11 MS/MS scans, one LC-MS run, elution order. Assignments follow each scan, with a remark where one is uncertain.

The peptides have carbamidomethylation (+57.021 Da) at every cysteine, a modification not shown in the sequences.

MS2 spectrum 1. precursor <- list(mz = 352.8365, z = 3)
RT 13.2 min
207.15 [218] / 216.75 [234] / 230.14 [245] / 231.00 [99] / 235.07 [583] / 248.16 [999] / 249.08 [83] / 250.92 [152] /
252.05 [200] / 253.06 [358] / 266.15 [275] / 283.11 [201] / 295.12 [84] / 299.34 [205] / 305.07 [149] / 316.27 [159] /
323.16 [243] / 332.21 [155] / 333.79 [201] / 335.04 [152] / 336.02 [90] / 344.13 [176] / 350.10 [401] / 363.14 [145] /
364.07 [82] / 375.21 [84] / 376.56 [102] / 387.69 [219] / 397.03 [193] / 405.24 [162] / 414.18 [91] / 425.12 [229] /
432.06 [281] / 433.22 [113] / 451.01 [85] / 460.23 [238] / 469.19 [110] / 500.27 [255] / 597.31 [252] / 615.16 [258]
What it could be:
1. GHGAHPHDTK, probability 99%
Fragment matches:
  248.16 y(2)
  500.27 y(4)
  597.31 y(5)
  230.14 y(2)-H2O
  323.16 b(4)
  460.23 b(5)
  299.34 y(5)++
  252.05 b(3)
  405.24 b(8)++
  363.14 y(3)

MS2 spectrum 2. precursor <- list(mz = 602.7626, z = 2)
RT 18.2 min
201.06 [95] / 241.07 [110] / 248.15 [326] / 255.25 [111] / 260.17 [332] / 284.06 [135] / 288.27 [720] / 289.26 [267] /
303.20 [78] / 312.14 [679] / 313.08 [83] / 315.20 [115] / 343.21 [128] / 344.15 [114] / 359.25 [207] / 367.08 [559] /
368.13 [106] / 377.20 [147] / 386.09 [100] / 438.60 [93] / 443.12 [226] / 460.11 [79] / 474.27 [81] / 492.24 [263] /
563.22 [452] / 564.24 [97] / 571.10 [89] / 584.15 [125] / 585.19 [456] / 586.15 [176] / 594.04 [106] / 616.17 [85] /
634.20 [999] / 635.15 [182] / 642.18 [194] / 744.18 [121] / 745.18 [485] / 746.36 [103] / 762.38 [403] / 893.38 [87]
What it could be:
1. EE[-18.0106]AMQAADETK, probability 45%
2. E[-18.0106]EAMQAADETK, probability 45%
Positional isomers that this scan does not fully resolve.
Fragment matches, taking the likeliest candidate:
  634.20 y(6)
  312.14 b(3)
  563.22 y(5)
  762.38 y(7)
  248.15 y(2)
  492.24 y(4)
  443.12 b(4)
  359.25 y(3)-H2O
  642.18 b(6)
  635.15 y(6) iso1
  377.20 y(3)
  284.06 a(3)
  241.07 b(2)
  594.04 parent-H2O++
  564.24 y(5) iso1
  571.10 b(5)
  893.38 y(8)

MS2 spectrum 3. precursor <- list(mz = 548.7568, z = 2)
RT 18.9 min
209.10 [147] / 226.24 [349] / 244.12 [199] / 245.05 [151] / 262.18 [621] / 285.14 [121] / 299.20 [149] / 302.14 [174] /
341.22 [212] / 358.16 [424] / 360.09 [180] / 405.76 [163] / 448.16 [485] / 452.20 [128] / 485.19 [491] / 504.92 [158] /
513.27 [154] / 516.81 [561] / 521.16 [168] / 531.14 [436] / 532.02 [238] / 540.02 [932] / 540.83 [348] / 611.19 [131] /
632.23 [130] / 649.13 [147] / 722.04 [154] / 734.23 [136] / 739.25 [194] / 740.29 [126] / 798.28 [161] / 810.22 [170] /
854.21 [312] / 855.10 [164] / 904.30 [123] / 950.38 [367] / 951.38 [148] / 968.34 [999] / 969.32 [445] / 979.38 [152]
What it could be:
1. KNDQYWDK, probability 99%
Fragment matches:
  968.34 y(7)
  540.02 parent-H2O++
  262.18 y(2)
  485.19 y(7)++
  448.16 y(3)
  969.32 y(7) iso1
  358.16 b(3)
  950.38 b(7)
  854.21 y(6)
  341.22 b(3)-NH3
  244.12 y(2)-H2O
  739.25 y(5)
  855.10 y(6) iso1
  649.13 b(5)
  611.19 y(4)
  632.23 b(5)-NH3

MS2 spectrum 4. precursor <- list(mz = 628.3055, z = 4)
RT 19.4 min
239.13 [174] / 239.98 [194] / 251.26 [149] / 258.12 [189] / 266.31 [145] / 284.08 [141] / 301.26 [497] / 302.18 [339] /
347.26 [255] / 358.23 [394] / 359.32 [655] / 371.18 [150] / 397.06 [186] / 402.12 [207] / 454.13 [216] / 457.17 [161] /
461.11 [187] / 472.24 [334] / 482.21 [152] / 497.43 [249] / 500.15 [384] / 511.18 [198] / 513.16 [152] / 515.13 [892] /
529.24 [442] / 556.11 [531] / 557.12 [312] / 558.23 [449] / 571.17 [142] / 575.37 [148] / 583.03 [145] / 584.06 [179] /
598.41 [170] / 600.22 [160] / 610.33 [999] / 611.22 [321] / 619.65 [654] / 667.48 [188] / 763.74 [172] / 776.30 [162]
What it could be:
1. HQEDGVSGSSPIHQHHSSVAASVR with an M+1 precursor, probability 25%
Fragment matches:
  667.48 y(20)+++
  763.74 y(14)++
  776.30 y(8)
  482.21 a(4)
  266.31 b(2)
  284.08 b(5)++

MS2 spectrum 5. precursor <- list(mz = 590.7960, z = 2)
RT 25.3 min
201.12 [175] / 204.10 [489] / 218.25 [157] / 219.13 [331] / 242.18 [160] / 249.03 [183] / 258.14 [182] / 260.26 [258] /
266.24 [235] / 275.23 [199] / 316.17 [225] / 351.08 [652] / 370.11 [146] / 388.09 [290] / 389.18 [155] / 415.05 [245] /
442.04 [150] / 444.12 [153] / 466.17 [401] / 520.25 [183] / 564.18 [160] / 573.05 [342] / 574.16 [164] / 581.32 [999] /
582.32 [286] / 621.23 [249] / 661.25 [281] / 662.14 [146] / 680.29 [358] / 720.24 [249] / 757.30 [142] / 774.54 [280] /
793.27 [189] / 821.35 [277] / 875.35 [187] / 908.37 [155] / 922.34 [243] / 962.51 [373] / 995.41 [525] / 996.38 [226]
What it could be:
1. GKSDLVN[+0.9840]DFGK, probability 98%
Fragment matches:
  581.32 y(5)
  351.08 y(3)
  995.41 y(9)
  204.10 y(2)
  466.17 y(4)
  680.29 y(6)
  388.09 b(4)
  996.38 y(9) iso1
  793.27 y(7)
  564.18 y(5)-NH3
  908.37 y(8)
  370.11 b(4)-H2O

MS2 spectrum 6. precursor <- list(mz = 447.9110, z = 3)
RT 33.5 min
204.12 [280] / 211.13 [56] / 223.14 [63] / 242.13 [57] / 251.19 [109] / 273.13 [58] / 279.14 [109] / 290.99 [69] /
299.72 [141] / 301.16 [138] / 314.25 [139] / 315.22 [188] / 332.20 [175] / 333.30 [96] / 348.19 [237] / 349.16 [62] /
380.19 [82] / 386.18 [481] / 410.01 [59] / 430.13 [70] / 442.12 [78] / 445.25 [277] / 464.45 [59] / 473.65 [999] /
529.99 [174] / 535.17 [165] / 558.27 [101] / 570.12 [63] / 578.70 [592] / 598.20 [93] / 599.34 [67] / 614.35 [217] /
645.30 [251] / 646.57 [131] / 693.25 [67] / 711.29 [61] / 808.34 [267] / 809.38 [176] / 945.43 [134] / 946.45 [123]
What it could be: no reliable match

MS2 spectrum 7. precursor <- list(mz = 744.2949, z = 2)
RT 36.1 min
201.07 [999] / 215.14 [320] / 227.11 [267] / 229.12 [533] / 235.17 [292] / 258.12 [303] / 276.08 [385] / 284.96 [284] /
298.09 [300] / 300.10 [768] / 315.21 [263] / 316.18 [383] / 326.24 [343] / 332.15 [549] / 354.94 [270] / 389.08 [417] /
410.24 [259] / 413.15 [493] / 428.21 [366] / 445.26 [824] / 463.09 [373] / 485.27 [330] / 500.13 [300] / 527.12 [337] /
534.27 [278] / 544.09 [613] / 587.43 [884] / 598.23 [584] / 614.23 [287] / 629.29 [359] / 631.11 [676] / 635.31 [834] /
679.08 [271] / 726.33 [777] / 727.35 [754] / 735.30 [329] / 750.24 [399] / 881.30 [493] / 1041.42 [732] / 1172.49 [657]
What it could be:
1. MSPMCMYSSHEK, probability 99%
Fragment matches:
  201.07 b(2)-H2O
  587.43 y(5)
  635.31 y(10)++
  1041.42 y(8)
  1172.49 y(9)
  881.30 y(7)
  413.15 y(3)
  750.24 y(6)
  276.08 y(2)
  316.18 b(3)
  735.30 parent-H2O++
  298.09 b(3)-H2O
  500.13 y(4)
  679.08 y(11)++

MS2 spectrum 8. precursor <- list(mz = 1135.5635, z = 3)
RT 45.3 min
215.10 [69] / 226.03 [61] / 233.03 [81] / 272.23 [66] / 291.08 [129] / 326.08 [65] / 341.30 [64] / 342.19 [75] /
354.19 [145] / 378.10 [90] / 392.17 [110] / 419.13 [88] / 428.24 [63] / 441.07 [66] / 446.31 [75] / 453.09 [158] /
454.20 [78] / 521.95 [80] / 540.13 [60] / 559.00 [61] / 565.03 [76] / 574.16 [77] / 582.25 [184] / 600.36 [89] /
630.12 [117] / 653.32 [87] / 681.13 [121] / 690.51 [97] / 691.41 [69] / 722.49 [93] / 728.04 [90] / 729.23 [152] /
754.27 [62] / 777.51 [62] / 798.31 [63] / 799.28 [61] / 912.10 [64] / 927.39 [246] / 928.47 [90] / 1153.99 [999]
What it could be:
1. MTYSGSLTASVPQGAVFQAKPPGCTITAYQSGK with an M+1 precursor, probability 85%
Fragment matches:
  1153.99 y(22)++
  927.39 y(17)++
  582.25 y(5)
  291.08 y(3)
  690.51 y(13)++
  378.10 b(3)-H2O
  419.13 y(4)
  653.32 y(6)
  233.03 b(2)
  215.10 b(2)-H2O
  540.13 b(5)

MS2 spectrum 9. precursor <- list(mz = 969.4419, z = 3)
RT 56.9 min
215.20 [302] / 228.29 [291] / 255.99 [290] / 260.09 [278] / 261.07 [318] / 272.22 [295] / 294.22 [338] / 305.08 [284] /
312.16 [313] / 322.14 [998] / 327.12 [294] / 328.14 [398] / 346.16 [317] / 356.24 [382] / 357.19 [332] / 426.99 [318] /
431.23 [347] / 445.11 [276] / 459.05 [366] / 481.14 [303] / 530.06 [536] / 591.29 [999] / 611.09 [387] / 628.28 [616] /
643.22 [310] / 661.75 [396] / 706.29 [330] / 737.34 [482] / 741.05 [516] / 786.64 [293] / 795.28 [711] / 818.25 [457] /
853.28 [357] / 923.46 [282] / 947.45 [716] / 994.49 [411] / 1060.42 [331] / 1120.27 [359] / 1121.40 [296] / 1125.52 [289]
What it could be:
1. DTLETDYTVSVNSPEEMAADAENYLK with an M+1 precursor, probability 90%
Fragment matches:
  947.45 b(17)-H2O++
  741.05 y(13)++
  737.34 y(6)
  994.49 y(9)
  459.05 b(4)
  1120.27 b(21)++
  312.16 b(3)-H2O
  1125.52 y(10) or b(10)
  923.46 y(8)
  260.09 y(2)

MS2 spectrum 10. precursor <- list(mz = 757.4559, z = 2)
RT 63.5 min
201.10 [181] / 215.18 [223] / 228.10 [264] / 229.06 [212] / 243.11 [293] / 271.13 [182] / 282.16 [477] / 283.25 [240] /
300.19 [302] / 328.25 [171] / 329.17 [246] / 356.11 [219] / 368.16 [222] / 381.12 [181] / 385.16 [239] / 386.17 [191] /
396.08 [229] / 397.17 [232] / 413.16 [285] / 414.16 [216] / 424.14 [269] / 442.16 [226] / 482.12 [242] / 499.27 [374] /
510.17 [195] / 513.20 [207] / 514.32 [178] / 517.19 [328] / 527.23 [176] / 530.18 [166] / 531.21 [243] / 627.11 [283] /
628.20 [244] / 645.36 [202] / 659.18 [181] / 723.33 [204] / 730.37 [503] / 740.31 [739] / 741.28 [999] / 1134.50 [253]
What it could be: no reliable match

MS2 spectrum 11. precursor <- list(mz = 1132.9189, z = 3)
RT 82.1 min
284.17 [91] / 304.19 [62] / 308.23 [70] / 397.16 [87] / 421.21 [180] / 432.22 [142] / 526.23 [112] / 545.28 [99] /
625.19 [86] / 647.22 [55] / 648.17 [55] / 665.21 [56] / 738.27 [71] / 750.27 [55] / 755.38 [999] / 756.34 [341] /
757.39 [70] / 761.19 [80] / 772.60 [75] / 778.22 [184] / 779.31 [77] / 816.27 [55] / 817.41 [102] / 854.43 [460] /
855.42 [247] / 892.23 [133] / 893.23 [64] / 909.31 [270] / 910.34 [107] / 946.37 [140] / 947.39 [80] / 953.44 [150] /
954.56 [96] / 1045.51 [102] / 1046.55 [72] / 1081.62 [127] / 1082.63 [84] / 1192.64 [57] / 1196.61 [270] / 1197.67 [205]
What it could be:
1. ACDGFNIMPPLLPEGIEVFVDQVVPILQER with an M+1 precursor, probability 75%
2. ACDGFNIMPPLLPEGIEVFVDQ[+0.9840]VVPILQER, probability 10%
Fragment matches, taking the likeliest candidate:
  755.38 y(6)
  854.43 y(7)
  756.34 y(6) iso1
  909.31 b(8)
  1196.61 y(10)
  855.42 y(7) iso1
  1197.67 y(10) iso1
  778.22 b(7)
  953.44 y(8)
  432.22 y(3)
  892.23 b(8)-NH3 or y(15)++
  1081.62 y(9)
  910.34 b(8) iso1
  545.28 y(4)
  954.56 y(8) iso1
  1082.63 y(9) iso1
  761.19 b(7)-NH3
  779.31 b(7) iso1
  738.27 y(6)-NH3
  304.19 y(2)
  665.21 b(6)
  647.22 b(6)-H2O
  750.27 a(7)

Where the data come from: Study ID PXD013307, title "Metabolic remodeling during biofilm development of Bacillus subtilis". Organism: Bacillus subtilis subsp. subtilis NCIB 3610 = ATCC 6051 = DSM 10. Experimental condition: strain: NCIB 3610; material: pellicle biofilm cells; time: 32 h. Digestion: trypsin. Spectra were acquired by HCD fragmentation. The fragment scans are low resolution (about ±0.5 m/z).